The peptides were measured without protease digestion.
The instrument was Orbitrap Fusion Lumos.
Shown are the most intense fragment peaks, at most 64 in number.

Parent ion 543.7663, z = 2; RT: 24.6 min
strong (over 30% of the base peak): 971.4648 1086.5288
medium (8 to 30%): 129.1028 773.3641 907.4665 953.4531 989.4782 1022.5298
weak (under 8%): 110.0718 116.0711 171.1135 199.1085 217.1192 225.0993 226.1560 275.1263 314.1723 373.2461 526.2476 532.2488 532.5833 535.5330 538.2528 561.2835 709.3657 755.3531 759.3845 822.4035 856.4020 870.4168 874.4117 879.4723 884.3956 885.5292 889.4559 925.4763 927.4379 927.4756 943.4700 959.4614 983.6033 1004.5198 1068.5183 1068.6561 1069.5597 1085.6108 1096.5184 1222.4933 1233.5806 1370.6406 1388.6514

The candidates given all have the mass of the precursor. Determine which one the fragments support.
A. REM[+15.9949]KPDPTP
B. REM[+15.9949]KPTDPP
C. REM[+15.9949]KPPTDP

Which one? A, REM[+15.9949]KPDPTP.

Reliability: 99%
Explained peaks: {"116.0711": "y1", "199.1085": "y2-H2O", "217.1192": "y2", "314.1723": "y3", "526.2476": "y5", "561.2835": "b4", "709.3657": "b6-CH4SO", "755.3531": "b6-H2O", "773.3641": "b6", "870.4168": "b7", "907.4665": "b8-CH4SO", "943.4700": "a8", "953.4531": "b8-H2O", "971.4648": "b8", "1086.5288": "prec"}